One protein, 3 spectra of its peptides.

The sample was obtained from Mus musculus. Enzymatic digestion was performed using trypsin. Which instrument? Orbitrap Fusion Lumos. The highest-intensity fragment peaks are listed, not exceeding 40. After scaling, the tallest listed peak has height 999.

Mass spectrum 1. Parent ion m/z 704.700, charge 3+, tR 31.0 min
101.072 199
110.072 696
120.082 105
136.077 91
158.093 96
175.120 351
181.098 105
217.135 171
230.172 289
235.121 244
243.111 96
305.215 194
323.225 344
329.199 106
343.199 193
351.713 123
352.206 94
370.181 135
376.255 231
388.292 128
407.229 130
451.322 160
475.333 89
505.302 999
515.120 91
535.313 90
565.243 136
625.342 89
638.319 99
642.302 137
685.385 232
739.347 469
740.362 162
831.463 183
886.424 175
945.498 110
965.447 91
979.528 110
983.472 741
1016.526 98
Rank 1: (+304.21)-AEPTQNALPFPHSAGDR
Assignment confidence: 99%
Marked peaks: 175.120 y1 | 642.302 y6 | 739.347 y7 | 370.181 y7^2 | 886.424 y8 | 983.472 y9 | 376.255 b1 | 505.302 b2 | 831.463 b5 | 945.498 b6 | 1016.526 b7 | 158.093 y1-NH3 | 965.447 y9-H2O | 685.385 b4-H2O | 235.121 internal-PH | 243.111 internal-QN | 565.243 internal-PHSAGD | 101.072 imm. Q | 110.072 imm. H | 120.082 imm. F | 305.215 whole tag

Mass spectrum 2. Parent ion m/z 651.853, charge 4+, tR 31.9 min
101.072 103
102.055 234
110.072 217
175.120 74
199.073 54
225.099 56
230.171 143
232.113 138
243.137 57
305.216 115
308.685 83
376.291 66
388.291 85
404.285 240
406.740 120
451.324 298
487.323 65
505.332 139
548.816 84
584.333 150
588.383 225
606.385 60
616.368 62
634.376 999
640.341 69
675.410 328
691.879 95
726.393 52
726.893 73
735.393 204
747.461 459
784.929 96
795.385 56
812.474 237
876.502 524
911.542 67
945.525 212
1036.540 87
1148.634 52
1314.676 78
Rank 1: (+304.21)-VTELEC(+57.02)VSSQANAVHSHK(+304.21)
Assignment confidence: 99%
Marked peaks: 451.324 y1 | 588.383 y2 | 675.410 y3 | 812.474 y4 | 406.740 y4^2 | 911.542 y5 | 548.816 y7^2 | 584.333 y8^2 | 691.879 y10^2 | 735.393 y11^2 | 784.929 y12^2 | 404.285 b1 | 505.332 b2 | 634.376 b3 | 747.461 b4 | 876.502 b5 | 1036.540 b6 | 726.393 y11-H2O^2 | 487.323 b2-H2O | 616.368 b3-H2O | 376.291 a1 | 606.385 a3 | 225.099 internal-HS | 243.137 internal-EL | 101.072 imm. Q | 102.055 imm. E | 110.072 imm. H | 305.216 whole tag | 726.893 y11-H2O^2 iso1

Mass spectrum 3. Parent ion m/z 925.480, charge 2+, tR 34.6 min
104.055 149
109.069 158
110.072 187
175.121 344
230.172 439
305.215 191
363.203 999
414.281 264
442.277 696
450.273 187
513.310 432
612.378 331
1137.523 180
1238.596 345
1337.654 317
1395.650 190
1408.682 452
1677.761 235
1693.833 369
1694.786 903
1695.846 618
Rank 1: (+304.21)-HAVTVSYFYDSTR
Assignment confidence: 99%
Marked peaks: 175.121 y1 | 363.203 y3 | 1137.523 y9 | 1238.596 y10 | 1337.654 y11 | 1408.682 y12 | 442.277 b1 | 513.310 b2 | 612.378 b3 | 450.273 b6^2 | 414.281 a1 | 110.072 imm. H | 305.215 whole tag

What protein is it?
Homer protein homolog 1 (Homer1, Q9Z2Y3).

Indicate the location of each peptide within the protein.
HAVTVSYFYDSTR (30-42), AEPTQNALPFPHSAGDR (164-180), VTELECVSSQANAVHSHK (241-258).

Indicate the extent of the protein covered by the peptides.
That is 48 of 366 residues, so 13%.